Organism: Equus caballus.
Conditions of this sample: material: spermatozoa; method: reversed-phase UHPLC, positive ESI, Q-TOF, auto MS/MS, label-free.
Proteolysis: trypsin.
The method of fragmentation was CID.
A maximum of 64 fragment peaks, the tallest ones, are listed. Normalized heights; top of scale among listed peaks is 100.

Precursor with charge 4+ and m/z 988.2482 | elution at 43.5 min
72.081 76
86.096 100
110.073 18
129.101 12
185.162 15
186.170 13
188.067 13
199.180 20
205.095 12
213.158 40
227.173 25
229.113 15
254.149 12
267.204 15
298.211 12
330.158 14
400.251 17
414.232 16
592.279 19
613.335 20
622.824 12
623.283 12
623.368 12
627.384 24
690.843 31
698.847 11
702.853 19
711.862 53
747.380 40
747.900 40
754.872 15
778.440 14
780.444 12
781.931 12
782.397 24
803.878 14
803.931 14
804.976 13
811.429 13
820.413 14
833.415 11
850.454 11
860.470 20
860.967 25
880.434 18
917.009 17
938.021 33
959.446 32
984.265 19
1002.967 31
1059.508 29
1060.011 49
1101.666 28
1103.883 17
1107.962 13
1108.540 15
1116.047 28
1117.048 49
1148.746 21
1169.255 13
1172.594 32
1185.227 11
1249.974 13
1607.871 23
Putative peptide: VLVETVHPSMLTDALLLLSC(+57.02)LSQLAHDDGKPMFIW
P(correct): 90%
Alternative assignments: n/a
PTMs: carbamidomethylation on C20; Molecular formula: C179H285N43O51S3; Theoretical neutral mass: 3949.0192 Da; Error: -14.0 ppm; Bonds covered: 12 of 34; Source protein: Spermatosis and centriole associated 1 (SPATC1, A0A9L0TIY4); Measured neutral mass: 3948.964 Da
Annotation: 205.095 y1, 623.283 y10^2, 959.446 y16^2, 1002.967 y17^2, 1059.508 y18^2, 1116.047 y19^2, 1172.594 y20^2, 1103.883 y29^3, 213.158 b2, 778.440 b7, 711.862 b13^2, 747.380 b14^2, 803.931 b15^2, 860.470 b16^2, 917.009 b17^2, 623.368 b6-H2O, 702.853 b13-H2O^2, 185.162 a2, 199.180 internal LL-CO, 227.173 internal LL, 298.211 internal ALL, 72.081 immonium V, 86.096 immonium L/I, 110.073 immonium H, 860.967 b16^2 13C, 1060.011 y18^2 13C